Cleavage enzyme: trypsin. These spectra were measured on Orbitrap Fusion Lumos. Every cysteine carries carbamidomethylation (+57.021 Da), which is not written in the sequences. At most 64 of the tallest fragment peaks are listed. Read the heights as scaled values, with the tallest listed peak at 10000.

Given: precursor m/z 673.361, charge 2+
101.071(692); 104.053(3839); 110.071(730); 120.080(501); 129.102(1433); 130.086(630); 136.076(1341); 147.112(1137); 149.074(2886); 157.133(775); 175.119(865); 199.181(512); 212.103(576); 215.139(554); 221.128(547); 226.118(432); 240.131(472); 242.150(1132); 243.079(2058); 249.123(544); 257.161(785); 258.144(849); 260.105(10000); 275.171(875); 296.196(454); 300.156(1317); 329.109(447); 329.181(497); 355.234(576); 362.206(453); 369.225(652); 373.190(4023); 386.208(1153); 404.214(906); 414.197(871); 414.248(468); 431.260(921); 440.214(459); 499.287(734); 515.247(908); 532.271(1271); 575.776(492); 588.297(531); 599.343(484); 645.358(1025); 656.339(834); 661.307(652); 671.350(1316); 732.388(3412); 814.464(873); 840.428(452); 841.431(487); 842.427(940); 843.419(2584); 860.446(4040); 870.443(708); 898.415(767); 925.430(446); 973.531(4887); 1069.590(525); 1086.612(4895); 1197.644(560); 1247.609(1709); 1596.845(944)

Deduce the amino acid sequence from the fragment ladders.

For the precursor at m/z 673.361 in charge state 2+, the neutral mass is 1344.707 Da.

y series (read from the C-terminus; start 19.018, water plus a proton):
y1 147.112: +128.094 = K
y2 275.171: +128.059 = Q
y3 404.214: +129.043 = E
y4 532.271: +128.057 = Q
y5 645.358: +113.087 = L/I
y6 732.388: +87.030 = S
y7 860.446: +128.058 = Q
y8 973.531: +113.085 = L/I
y9 1086.612: +113.081 = L/I
From the final y ion to the whole peptide (MH+): 259.10 = possibly C(+57.02) + V, or M + Q

b ladder from the N-terminus, baseline proton = 1.007:
b2 260.105: +259.098 = possibly C(+57.02) + V, or M + Q
b3 373.190: +113.085 = L/I

Partial sequence: [259.098 Da]LLQSLQEQK. Any L could be I.

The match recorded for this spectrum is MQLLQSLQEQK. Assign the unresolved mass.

259.098 = MQ (calculated 259.099)
Total: 1344.707 Da calculated, 1344.707 Da from the precursor.

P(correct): 99%
Annotated peaks:
imm(Q)	101.071
imm(M)	104.053
y1-H2O	129.102
y1-NH3	130.086
y1	147.112
QL internal	242.150
b2-NH3	243.079
y2-H2O	257.161
y2-NH3	258.144
b2	260.105
y2	275.171
LQS internal	329.181
QLL internal	355.234
b3	373.190
y3-H2O	386.208
y3	404.214
y4-NH3	515.247
y4	532.271
y5	645.358
y6	732.388
y7-H2O	842.427
y7-NH3	843.419
y7	860.446
y8	973.531
y9-NH3	1069.590
y9	1086.612
y10-NH3	1197.644